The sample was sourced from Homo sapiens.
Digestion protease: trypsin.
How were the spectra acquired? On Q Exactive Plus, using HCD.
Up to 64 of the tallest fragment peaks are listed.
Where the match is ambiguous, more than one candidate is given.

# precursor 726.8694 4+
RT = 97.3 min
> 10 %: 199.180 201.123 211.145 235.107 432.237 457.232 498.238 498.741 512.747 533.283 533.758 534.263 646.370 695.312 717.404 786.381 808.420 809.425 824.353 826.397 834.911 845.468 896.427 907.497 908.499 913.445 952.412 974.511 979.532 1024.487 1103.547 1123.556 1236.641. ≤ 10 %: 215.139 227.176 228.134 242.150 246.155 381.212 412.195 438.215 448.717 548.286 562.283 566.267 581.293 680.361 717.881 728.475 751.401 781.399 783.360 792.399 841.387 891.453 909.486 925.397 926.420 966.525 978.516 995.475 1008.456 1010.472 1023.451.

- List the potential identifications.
  LQIHSMADQVLPPGWQEEQAITWAR
Reliability: 99%
Competing matches: -

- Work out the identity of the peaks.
  211.145 [LP internal] | 215.139 [IT internal] | 228.134 [QV internal] | 242.150 [b2] | 246.155 [y2] | 432.237 [y3] | 438.215 [PPGW internal] | 448.717 [b8²⁺] | 512.747 [b9²⁺] | 533.283 [y4] | 562.283 [b10²⁺] | 646.370 [y5] | 695.312 [PPGWQE internal] | 717.404 [y6] | 781.399 [b7] | 786.381 [y13²⁺] | 826.397 [y14-NH3²⁺] | 834.911 [y14²⁺] | 845.468 [y7] | 891.453 [y15²⁺] | 896.427 [b8] | 974.511 [y8] | 1024.487 [b9] | 1103.547 [y9] | 1123.556 [b10] | 1236.641 [b11]

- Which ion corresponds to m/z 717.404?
  The ion observed at m/z 717.404 is y6. It represents the last 6 residues (AITWAR), charge 1+.

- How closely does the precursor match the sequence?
  m/z (calc) = 726.8670; error = +3.3 ppm.

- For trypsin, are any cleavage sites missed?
  None were missed.